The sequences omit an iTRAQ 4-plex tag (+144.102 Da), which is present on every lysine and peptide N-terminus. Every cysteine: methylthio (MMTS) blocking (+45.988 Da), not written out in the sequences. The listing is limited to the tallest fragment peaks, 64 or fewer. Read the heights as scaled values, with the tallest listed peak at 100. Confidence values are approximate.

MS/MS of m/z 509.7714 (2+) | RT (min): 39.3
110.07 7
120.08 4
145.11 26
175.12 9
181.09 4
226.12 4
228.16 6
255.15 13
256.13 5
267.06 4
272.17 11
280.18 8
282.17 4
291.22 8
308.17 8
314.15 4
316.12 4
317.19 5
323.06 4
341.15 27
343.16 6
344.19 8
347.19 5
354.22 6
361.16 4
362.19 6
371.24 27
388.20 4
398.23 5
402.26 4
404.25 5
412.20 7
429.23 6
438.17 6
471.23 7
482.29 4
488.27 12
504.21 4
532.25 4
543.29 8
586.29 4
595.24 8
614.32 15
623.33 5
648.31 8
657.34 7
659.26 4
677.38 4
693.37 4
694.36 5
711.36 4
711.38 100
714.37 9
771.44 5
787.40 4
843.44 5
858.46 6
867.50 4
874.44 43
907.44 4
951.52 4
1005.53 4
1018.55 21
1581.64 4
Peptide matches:
- YPAGDVPR | firm
Monoisotopic mass: 1017.5365 Da; Backbone bonds with an ion: 6 of 7; From protein: Pyridoxine/pyridoxamine 5'-phosphate oxidase (pdxH, A0A2W1KSV9); Residues whose order the peaks leave open: G4-D5
Peak labels: 175.12 y1, 272.17 y2, 371.24 y3, 543.29 y5, 614.32 y6, 711.38 y7, 308.17 b1, 648.31 b5, 354.22 y3-NH3, 693.37 y7-H2O, 694.36 y7-NH3, 347.19 y7-H2O^2, 280.18 a1, 226.12 int PAG, 343.16 int AGDV, 145.11 intact tag

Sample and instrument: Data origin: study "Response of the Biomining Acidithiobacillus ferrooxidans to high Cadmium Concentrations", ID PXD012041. Biological source: Acidithiobacillus ferrooxidans ATCC 53993. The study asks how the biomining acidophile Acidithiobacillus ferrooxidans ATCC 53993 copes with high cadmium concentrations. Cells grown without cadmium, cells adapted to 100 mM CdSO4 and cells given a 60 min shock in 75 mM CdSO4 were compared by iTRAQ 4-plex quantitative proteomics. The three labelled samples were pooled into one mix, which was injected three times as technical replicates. Experimental condition: strain: ATCC 53993; material: cells; itraq mix: control (114), adapted to 100 mM CdSO4 (115), 60 min shock in 75 mM CdSO4 (116). Peptides were generated by digestion with trypsin. The instrument used was TripleTOF 5600.